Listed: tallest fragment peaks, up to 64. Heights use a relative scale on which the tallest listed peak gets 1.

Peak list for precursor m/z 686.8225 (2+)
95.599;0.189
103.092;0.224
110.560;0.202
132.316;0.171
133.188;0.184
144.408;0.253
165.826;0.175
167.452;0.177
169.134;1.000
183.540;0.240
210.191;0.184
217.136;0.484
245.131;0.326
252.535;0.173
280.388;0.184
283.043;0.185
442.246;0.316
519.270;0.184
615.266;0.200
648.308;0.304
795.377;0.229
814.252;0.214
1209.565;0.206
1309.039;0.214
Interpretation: LMAFDFGAAGNMK
P(correct): 90%
Share of listed intensity explained: 22%; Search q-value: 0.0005
Explained peaks:
ion	m/z
y7	648.31
y8	795.38
b2	245.13
a2	217.14

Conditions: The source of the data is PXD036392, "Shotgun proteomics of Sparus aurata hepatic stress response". The sample under study is from Sparus aurata. Recorded for this sample: material: liver; trial: net handling; time: 45 days. Enzyme: trypsin. The data come from Q Exactive.